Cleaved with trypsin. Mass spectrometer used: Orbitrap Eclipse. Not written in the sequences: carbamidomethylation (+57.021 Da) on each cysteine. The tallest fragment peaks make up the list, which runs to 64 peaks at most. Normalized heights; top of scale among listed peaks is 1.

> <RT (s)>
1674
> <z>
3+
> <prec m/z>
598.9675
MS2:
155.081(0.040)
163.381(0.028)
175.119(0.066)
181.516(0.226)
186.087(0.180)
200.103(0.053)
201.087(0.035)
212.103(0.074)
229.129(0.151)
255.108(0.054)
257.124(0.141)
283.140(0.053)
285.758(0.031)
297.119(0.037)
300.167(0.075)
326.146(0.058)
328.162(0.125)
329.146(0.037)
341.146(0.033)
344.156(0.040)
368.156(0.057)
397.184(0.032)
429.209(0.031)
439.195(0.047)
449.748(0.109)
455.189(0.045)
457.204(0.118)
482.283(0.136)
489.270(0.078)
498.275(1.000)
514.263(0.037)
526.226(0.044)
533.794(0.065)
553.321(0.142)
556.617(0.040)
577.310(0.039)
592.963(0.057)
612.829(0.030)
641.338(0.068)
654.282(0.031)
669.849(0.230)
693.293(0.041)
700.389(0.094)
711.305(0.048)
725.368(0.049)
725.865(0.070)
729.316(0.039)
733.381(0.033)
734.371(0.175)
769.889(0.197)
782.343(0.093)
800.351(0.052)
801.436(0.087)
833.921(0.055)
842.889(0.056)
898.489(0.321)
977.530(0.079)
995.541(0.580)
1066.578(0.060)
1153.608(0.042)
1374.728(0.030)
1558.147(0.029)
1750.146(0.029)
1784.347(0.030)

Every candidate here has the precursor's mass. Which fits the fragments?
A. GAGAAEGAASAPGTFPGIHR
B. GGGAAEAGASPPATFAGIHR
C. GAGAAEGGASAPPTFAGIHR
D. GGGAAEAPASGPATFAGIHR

GAGAAEGGASAPPTFAGIHR, listed as C. Series b and y, matched ions: 11 for A, 12 for B, 25 for C and 6 for D.

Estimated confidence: confident
Labelled peaks: 175.12 = y1, 186.09 = b3, 200.10 = int(AGA), 201.09 = int(AE), 229.13 = a4, 257.12 = b4, 300.17 = a5, 328.16 = b5, 329.15 = int(GAAE), 429.21 = a6, 439.20 = b6-H2O, 449.75 = y8²⁺, 457.20 = b6, 482.28 = y4, 489.27 = y9-H2O²⁺, 498.28 = y9²⁺, 514.26 = int(PPTFA), 533.79 = y10²⁺, 553.32 = y5, 577.31 = y11²⁺, 592.96 = p-H2O³⁺, 612.83 = y12²⁺, 641.34 = y13²⁺, 669.85 = y14²⁺, 700.39 = y6, 711.31 = b10-H2O, 725.37 = y15-H2O²⁺, 725.87 = y15-H2O²⁺ 13C, 729.32 = b10, 734.37 = y15²⁺, 769.89 = y16²⁺, 782.34 = b11-H2O, 800.35 = b11, 801.44 = y7, 833.92 = y18²⁺, 898.49 = y8, 977.53 = y9-H2O, 995.54 = y9, 1066.58 = y10, 1153.61 = y11